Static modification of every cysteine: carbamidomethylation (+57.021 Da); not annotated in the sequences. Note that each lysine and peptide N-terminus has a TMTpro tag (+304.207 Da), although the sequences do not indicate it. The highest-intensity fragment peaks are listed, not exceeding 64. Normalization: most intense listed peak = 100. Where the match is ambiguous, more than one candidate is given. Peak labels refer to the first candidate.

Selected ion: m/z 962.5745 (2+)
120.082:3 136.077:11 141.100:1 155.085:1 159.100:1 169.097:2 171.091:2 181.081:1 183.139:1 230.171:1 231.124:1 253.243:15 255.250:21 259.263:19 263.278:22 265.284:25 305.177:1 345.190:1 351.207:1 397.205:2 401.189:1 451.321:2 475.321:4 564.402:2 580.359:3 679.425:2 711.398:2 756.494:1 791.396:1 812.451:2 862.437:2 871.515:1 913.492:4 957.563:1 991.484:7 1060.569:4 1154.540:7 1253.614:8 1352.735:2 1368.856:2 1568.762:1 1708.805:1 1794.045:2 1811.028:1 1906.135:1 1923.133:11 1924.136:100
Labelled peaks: 451.32 [y1]; 564.40 [y2]; 679.43 [y3]; 120.08 [imm. F]; 136.08 [imm. Y]
Candidate: FLAWYFLDLK - 0.50 or LGRGWRELAEK at M+1 - 0.10
The evidence is split between these peptides.
Observed mass: 1923.134 Da

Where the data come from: This one is from Cricetulus griseus. Recorded for this sample: run type: fraction series; strain: CHO-K1 GS; material: cells; extract: tryptic peptides, high pH reversed-phase fraction; fraction: fraction 3. Digested with trypsin. The mass spectrometer used for acquisition was timsTOF Pro.